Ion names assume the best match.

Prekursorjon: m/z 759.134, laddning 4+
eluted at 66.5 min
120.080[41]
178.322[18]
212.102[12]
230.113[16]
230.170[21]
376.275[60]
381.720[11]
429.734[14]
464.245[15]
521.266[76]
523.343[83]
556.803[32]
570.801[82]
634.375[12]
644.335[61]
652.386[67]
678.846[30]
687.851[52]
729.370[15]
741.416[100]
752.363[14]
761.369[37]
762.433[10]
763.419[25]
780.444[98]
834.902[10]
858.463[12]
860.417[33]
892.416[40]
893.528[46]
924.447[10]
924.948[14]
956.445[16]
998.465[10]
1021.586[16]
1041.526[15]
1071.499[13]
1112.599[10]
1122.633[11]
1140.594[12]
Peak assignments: 376.275 y1 +K(tmt), 523.343 y2 +F, 652.386 y3 +E, 780.444 y4 +Q, 893.528 y5 +I, 1021.586 y6 +Q, 1122.633 y7 +T, 858.463 b7, 429.734 b7^2, 464.245 b8^2 +S(-h2o), 1041.526 b9 +N, 521.266 b9^2, 1140.594 b10 +V, 570.801 b10^2, 644.335 b11^2 +F, 687.851 b12^2 +S, 761.369 b13^2 +M(ox), 834.902 b14^2 +F, 892.416 b15^2 +D, 956.445 b16^2 +Q, 634.375 y3-H2O, 762.433 y4-H2O, 763.419 y4-NH3, 381.720 y4-H2O^2, 678.846 b12-H2O^2, 752.363 b13-H2O^2, 1112.599 a10, 212.102 int(QT-H2O), 230.113 int(QT), 120.080 imm F, 230.170 intact tag
Candidate: (tmt)-RAGAEGSS(-h2o)NVFSM(ox)FDQTQIQEFK(tmt)
Certainty: 90%
Close rivals: none
Elemental formula: C127[13C]8H207N33[15N]2O42S; Matched intensity: 81%; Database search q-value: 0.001; Protein match: Myosin regulatory light chain 11 (Myl11, P97457); Location: 9-31; Observed mass: 3032.507 Da; Residues whose order the peaks leave open: R1-S7

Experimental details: The sample derives from Mus musculus. Proteins were proteolysed with trypsin. The spectra were recorded on Orbitrap Fusion Lumos.